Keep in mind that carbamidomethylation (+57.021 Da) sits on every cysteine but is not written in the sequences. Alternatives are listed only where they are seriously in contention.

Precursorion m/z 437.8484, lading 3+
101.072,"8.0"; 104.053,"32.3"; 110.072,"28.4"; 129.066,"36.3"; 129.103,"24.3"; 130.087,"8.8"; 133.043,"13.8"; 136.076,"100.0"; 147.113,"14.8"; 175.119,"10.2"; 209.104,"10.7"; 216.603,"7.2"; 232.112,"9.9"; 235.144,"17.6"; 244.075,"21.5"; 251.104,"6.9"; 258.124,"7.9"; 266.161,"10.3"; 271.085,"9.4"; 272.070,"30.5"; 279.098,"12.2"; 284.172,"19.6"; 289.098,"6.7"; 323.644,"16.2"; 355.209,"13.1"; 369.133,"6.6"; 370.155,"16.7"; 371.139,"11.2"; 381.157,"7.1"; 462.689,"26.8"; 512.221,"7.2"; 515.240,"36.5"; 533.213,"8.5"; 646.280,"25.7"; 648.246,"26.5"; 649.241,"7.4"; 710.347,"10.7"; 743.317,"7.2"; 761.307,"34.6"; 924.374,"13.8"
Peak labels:
y1 +K: 147.11
y2 +H: 284.17
y3 +A: 355.21
y4 +C: 515.24
y4++: 258.12
y5 +M: 646.28
y5++: 323.64
y6 +D: 761.31
y6++: 381.16
y7 +Y: 924.37
y7++: 462.69
y8++ +V: 512.22
b2 +QC: 289.10
y1-H2O: 129.10
y1-NH3: 130.09
y2-H2O: 266.16
b2-H2O: 271.09
b2-NH3: 272.07
b3-H2O: 370.16
b3-NH3: 371.14
b5-H2O: 648.25
a1: 101.07
int(AH): 209.10
int(YD-CO): 251.10
int(YD): 279.10
int(CAH): 369.13
imm. M: 104.05
imm. H: 110.07
imm. C(cam): 133.04
imm. Y: 136.08
Proposed sequence: QCVYDMCAHK - very strong
Modifications: only the fixed ones
Chemical formula: C53H82N16O17S3
Calculated mass: 1310.5206 Da
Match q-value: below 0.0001
Order taken from the database: Q1-C2

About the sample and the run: Organism: Mus musculus. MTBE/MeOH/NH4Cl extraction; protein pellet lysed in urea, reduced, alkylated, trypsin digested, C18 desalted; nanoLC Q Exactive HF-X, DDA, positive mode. Recorded for this sample: genotype: wild type; health: healthy. Protein cleavage by trypsin. MS/MS on Q Exactive HF-X, fragmentation by HCD.